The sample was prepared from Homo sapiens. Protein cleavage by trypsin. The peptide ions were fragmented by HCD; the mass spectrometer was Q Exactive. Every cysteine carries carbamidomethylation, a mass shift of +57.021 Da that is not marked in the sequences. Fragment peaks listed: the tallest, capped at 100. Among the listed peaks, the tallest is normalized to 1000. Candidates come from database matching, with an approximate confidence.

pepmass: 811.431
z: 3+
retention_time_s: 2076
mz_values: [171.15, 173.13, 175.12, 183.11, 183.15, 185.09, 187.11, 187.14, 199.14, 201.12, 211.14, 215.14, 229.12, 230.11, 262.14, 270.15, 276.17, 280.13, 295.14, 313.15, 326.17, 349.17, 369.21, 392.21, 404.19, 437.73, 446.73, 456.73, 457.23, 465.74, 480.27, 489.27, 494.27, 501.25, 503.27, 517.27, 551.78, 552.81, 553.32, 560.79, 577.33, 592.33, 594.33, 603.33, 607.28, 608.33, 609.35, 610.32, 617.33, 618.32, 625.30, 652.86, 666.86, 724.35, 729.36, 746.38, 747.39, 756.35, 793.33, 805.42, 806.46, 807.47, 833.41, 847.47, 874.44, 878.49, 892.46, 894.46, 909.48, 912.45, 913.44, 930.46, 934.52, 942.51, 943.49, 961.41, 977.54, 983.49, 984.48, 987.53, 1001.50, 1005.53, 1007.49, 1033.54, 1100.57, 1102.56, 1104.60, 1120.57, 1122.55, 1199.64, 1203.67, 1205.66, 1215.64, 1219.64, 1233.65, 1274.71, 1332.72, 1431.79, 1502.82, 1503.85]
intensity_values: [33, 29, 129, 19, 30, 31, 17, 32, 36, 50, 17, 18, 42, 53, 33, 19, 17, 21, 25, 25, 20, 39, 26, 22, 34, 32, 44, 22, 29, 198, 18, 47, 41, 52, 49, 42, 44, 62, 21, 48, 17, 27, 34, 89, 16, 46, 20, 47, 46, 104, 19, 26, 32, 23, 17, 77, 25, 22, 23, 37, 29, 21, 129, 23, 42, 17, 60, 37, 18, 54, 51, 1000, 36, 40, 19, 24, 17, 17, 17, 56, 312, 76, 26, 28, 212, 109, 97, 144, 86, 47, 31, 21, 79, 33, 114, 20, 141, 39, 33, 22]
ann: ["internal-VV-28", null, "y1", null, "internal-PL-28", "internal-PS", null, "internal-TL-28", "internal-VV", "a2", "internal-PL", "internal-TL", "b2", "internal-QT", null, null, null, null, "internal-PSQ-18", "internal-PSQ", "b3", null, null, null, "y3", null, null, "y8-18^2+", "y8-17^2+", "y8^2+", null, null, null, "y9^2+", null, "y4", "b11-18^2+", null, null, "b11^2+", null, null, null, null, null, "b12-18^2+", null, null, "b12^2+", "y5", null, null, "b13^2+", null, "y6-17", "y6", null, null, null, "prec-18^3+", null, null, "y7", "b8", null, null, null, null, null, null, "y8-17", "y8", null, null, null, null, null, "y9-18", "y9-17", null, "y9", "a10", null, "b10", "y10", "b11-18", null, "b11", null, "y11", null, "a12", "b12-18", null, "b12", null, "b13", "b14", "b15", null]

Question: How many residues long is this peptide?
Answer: Peptide length = 23 residues.

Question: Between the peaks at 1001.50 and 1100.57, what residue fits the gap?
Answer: They sit 99.07 apart, and that matches valine (V) (residue mass 99.07).

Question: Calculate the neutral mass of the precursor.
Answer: By the relation M = (m/z − 1.00728) × 3, M is 2431.271 Da.

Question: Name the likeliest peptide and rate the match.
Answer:
1. LDPLGIHTGESIVVAPSQTLNDR - 99%

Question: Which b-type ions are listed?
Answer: b2, b3, b8, b10, b11, b12, b13, b14 and b15.

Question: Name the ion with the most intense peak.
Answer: The ion y8 accounts for m/z 930.46: the last 8 residues (PSQTLNDR), charge 1+.

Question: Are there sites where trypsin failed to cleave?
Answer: None present.